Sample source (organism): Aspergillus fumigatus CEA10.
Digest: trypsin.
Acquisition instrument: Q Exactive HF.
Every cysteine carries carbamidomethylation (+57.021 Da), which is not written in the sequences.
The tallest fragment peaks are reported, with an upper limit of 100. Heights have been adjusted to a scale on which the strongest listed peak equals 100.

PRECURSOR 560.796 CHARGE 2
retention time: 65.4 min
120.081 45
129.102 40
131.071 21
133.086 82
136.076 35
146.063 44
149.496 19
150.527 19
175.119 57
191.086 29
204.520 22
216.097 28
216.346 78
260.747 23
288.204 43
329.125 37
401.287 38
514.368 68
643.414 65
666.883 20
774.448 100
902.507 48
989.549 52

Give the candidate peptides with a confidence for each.
1. MSQMELILR, 0.99

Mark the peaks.
- 175.119: y1
- 191.086: a2
- 216.097: SQ internal
- 288.204: y2
- 329.125: b3-H2O
- 401.287: y3
- 514.368: y4
- 643.414: y5
- 774.448: y6
- 902.507: y7
- 989.549: y8

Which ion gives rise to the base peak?
Ion: y6. m/z: 774.448. Corresponds to the last 6 residues (MELILR), charge 1+.

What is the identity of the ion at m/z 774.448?
The annotation at m/z 774.448 is y6, which stands for the last 6 residues (MELILR), charge 1+.

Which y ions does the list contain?
y1, y2, y3, y4, y5, y6, y7 and y8.